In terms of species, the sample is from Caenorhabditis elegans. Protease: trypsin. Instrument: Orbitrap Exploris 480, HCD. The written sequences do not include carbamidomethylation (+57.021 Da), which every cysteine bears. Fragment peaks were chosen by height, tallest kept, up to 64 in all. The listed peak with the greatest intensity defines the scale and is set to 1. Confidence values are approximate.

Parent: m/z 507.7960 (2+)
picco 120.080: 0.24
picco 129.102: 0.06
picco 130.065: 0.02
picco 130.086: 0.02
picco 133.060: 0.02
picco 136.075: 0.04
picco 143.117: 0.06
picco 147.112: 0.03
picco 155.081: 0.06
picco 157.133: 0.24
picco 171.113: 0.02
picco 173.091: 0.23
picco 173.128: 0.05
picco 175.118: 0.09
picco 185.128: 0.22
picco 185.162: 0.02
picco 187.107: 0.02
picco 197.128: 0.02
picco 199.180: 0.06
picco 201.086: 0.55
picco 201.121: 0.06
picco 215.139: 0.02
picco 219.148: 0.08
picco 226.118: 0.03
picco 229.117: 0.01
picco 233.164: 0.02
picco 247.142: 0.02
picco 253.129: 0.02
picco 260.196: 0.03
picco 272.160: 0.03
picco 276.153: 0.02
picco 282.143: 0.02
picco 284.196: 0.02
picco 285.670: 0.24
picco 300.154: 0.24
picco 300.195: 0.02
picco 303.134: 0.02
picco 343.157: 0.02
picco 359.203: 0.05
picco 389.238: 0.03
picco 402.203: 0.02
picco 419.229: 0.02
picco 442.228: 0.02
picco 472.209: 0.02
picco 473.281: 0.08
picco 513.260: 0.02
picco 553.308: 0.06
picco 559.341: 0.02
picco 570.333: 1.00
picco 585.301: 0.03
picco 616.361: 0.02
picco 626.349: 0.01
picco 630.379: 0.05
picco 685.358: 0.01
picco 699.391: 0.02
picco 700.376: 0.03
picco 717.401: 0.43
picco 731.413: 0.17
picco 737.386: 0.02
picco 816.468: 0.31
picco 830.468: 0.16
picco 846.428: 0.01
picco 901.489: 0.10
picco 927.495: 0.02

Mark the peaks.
[(147.11, "y1 +K"), (276.15, "y2 +E"), (389.24, "y3 +I"), (616.36, "y5 +NL"), (830.47, "y7 +VD"), (901.49, "y8 +A"), (185.13, "b2 +IA"), (284.20, "b3 +V"), (513.26, "b5 +DN"), (626.35, "b6 +L"), (129.10, "y1-18"), (130.09, "y1-17"), (157.13, "a2")]

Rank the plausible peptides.
IAVDNLIEK, probability 99%

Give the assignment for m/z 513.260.
m/z 513.260 is assigned as b5, that is, the first 5 residues (IAVDN), charge 1+.